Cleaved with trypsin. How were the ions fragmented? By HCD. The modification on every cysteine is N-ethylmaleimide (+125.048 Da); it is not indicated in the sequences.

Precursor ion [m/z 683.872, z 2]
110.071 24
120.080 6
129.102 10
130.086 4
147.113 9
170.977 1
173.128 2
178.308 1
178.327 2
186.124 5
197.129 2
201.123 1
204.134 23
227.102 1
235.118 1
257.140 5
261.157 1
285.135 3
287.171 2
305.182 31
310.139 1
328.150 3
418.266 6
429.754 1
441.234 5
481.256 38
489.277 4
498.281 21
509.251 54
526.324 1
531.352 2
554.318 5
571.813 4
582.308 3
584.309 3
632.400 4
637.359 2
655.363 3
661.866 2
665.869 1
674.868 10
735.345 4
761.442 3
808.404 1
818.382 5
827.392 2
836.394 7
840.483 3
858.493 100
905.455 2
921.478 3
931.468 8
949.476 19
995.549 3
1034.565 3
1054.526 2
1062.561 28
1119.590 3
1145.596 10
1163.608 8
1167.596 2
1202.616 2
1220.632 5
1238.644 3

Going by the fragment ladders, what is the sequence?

From precursor m/z 683.872 and charge 2+, the neutral mass comes to 1365.729 Da.

y ions, from the C-terminus, starting at water plus a proton (19.018):
y1 147.113: +128.095 = K
y2 204.134: +57.021 = G
y3 305.182: +101.048 = T
y4 418.266: +113.084 = L/I
y5 531.352: +113.086 = L/I
y6 632.400: +101.048 = T
y7 761.442: +129.042 = E
y8 858.493: +97.051 = P
y9 995.549: +137.056 = H
Beyond the last y ion, up to the whole peptide (MH+): 371.19 = a gap, not read here

With a proton (1.007) as the starting point, the b ladder from the N-terminus reads:
b ion 509.251: +508.244 = a gap, not read here
b ion 735.345: +226.094 = maybe E + P; order not shown
b ion 836.394: +101.049 = T
b ion 949.476: +113.082 = L/I
b ion 1062.561: +113.085 = L/I
b ion 1163.608: +101.047 = T
b ion 1220.632: +57.024 = G
Last b -> MH+ - H2O (whole peptide): 128.09 = K

These singly charged ions give only part of the sequence: <gap 371.19>HPETLLTGK. L is written for L/I.

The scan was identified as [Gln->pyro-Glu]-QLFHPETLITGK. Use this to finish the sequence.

[Gln->pyro-Glu]-QLF weighs 371.185, for the gap of 371.19.
Total: 1365.729 Da calculated, 1365.729 Da from the precursor.

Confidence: 99%
Matched peaks:
| m/z | ion |
|---|---|
| 858.493 | y_8 |
| 509.251 | b_4 |
| 481.256 | a_4 |
| 305.182 | y_3 |
| 1062.561 | b_9 |
| 110.071 | imm. H |
| 204.134 | y_2 |
| 498.281 | y_9++ |
| 949.476 | b_8 |
| 1145.596 | b_10-H2O |
| 674.868 | parent-H2O++ |
| 129.102 | y_1-H2O |
| 147.113 | y_1 |
| 931.468 | b_8-H2O |
| 1163.608 | b_10 |
| 836.394 | b_7 |
| 120.080 | imm. F |
| 418.266 | y_4 |
| 818.382 | b_7-H2O |
| 257.140 | FH-CO internal |
| 1220.632 | b_11 |
| 441.234 | PETL internal |
| 186.124 | y_2-H2O |
| 554.318 | PETLI internal |
| 571.813 | y_10++ |
| 632.400 | y_6 |
| 735.345 | b_6 |
| 130.086 | y_1-NH3 |
| 489.277 | y_9-H2O++ |
| 285.135 | FH internal |
| 995.549 | y_9 |
| 840.483 | y_8-H2O |
| 582.308 | b_10++ |
| 761.442 | y_7 |
| 328.150 | PET internal |
| 655.363 | PETLIT internal |
| 921.478 | a_8 |
| 1034.565 | a_9 |
| 1202.616 | b_11-H2O |
| 531.352 | y_5 |
| 287.171 | y_3-H2O |
| 197.129 | a_2 |
| 227.102 | PE internal |
| 808.404 | a_7 |
| 235.118 | HP internal |
| 310.139 | PET-H2O internal |
| 429.754 | y_8++ |